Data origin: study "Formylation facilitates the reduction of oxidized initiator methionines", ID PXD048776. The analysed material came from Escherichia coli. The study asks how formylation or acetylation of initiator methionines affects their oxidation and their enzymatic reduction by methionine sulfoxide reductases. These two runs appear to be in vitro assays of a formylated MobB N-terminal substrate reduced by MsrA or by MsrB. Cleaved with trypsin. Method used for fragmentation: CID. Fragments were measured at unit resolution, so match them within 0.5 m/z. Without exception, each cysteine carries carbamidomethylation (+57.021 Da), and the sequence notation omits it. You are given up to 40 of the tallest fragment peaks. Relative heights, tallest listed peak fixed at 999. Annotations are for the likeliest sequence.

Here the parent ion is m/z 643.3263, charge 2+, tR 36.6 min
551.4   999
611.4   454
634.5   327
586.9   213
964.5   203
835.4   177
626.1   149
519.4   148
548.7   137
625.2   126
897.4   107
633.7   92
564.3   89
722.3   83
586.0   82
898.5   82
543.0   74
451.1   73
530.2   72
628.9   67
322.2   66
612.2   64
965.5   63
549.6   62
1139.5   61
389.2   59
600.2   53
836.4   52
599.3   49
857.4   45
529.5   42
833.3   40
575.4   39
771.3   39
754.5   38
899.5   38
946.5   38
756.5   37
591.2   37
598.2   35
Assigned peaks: 389.2 is y3, 575.4 is y5, 722.3 is y6, 835.4 is y7, 964.5 is y8, 551.4 is y9++, 586.9 is y10++, 322.2 is b3, 451.1 is b4, 564.3 is b5, 897.4 is b8, 1139.5 is b10, 946.5 is y8-H2O, 754.5 is a7, 634.5 is precursor-H2O++, 836.4 is y7 13C, 965.5 is y8 13C
Best candidate: IAHELM[Oxidation]ADLEK
Confidence: very high
Competing matches: none
Modified residues: oxidation on M6; Chemical formula: C55H92N14O19S; Theoretical neutral mass: 1284.6384 Da; Mass error: -0.3 ppm; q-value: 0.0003; Neutral mass: 1284.638 Da; Order not fixed by the main ion series: A7-D8, L9-E10